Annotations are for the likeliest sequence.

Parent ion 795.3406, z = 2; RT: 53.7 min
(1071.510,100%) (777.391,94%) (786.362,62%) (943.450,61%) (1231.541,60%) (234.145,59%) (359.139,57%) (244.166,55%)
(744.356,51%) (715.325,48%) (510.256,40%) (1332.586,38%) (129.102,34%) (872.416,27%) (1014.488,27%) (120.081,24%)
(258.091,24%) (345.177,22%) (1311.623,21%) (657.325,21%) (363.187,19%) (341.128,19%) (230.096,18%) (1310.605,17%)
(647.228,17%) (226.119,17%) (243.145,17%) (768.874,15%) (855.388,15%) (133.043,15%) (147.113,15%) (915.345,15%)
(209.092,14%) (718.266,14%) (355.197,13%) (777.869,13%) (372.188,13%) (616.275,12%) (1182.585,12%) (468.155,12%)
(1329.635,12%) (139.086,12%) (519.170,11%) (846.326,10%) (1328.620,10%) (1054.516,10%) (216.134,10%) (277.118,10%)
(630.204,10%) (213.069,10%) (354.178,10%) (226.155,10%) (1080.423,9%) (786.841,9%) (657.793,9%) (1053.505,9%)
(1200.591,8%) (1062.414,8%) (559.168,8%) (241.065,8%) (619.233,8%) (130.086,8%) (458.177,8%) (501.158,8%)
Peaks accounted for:
147.113 → y1 +K
234.145 → y2 +S
363.187 → y3 +E
510.256 → y4 +F
657.325 → y5 +F
744.356 → y6 +S
872.416 → y7 +Q
943.450 → y8 +A
1014.488 → y9 +A
1071.510 → y10 +G
1231.541 → y11 +C[Carbamidomethyl]
616.275 → y11^2
1332.586 → y12 +T
715.325 → y13^2 +P
258.091 → b2 +C[Carbamidomethyl]P
359.139 → b3 +T
519.170 → b4 +C[Carbamidomethyl]
647.228 → b6 +GA
718.266 → b7 +A
846.326 → b8 +Q
1080.423 → b10 +SF
129.102 → y1-18
130.086 → y1-17
216.134 → y2-18
345.177 → y3-18
855.388 → y7-17
1053.505 → y10-18
657.793 → y12-18^2
341.128 → b3-18
501.158 → b4-18
915.345 → b9-18
1062.414 → b10-18
133.043 → a1
230.096 → a2
619.233 → a6
277.118 → FE internal
120.081 → imm(F)
1054.516 → y10-18+i
Ranked matches:
1. C[Carbamidomethyl]PTC[Carbamidomethyl]GAAQSFFESK (99%)
Formula: C67H100N18O23S2 | Calculated monoisotopic mass: 1588.6650 Da | Precursor mass error: +1.0 ppm | Bond coverage: 13 of 13 | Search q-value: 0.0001 | Neutral mass: 1588.667 Da | Stretches of unproven order: none

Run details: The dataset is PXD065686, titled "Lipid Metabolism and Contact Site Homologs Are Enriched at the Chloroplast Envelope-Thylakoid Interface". This one is from Lathyrus oleraceus. Experimental condition: material: chloroplast membrane fraction; extract: sucrose gradient membrane fraction, in-gel tryptic digest. Proteolysis was carried out with trypsin. Spectrometer: Orbitrap Eclipse.